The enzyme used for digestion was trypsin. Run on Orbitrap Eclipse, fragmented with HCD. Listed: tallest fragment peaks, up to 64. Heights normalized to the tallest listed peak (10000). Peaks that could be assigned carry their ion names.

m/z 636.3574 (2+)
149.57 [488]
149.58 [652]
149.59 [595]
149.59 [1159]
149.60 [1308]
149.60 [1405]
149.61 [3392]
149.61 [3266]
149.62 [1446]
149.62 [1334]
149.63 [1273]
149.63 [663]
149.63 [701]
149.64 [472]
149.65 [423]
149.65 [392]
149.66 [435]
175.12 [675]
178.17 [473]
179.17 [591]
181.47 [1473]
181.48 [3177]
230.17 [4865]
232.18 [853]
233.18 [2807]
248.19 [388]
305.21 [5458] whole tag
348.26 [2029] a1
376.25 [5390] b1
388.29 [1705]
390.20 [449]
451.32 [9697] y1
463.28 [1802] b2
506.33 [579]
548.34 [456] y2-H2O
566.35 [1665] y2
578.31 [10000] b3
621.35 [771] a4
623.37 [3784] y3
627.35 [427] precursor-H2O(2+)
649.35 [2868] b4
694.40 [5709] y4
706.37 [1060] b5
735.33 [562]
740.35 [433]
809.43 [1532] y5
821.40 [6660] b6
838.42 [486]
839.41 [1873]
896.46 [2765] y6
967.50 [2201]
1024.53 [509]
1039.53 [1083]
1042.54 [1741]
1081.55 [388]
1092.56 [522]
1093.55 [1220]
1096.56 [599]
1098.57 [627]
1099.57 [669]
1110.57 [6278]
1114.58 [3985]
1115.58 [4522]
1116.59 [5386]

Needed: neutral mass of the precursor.
Mass (neutral) 1270.700 Da, computed as (m/z − 1.00728) × 2.

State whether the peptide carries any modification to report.
Yes. On the peptide: a TMTpro tag on the N-terminus and a TMTpro tag on K7.

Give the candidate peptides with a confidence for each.
- [TMTpro]-ASDAGDK[TMTpro], probability 99%

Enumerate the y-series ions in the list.
y1, y2, y3, y4, y5 and y6.